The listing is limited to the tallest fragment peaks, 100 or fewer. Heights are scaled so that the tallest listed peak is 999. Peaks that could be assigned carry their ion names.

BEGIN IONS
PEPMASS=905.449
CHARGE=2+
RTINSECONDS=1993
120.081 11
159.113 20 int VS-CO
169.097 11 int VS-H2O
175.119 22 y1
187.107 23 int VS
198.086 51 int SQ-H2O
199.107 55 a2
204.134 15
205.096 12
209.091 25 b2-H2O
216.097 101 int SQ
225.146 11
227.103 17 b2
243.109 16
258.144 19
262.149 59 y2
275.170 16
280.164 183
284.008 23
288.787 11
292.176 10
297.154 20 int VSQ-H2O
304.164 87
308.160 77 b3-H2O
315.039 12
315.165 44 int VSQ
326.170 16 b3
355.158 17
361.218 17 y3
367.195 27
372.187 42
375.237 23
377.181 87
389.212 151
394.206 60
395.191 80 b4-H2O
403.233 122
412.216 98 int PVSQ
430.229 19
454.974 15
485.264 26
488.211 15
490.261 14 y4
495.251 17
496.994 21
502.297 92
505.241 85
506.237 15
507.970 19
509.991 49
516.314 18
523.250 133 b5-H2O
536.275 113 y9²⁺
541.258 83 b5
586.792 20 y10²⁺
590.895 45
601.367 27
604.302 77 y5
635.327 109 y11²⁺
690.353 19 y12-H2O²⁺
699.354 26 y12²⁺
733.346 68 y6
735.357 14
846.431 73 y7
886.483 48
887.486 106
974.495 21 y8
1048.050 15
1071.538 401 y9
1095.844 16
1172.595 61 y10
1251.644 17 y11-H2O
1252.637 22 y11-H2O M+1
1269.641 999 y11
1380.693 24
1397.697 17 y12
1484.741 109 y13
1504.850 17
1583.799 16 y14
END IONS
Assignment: EPVSQPTPQLENEVSR
Reliability: 0.99
Lower-ranked matches: none
Modified residues: none
Calculated mass: 1808.8905 Da
Protein: UNC5C-like protein (UNC5CL, Q8IV45)
Location: 51-66
Organism: Homo sapiens
Precursor neutral mass: 1808.883 Da
Order taken from the database: E1-P2

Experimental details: The sample comes from Homo sapiens. Ions fragmented via HCD.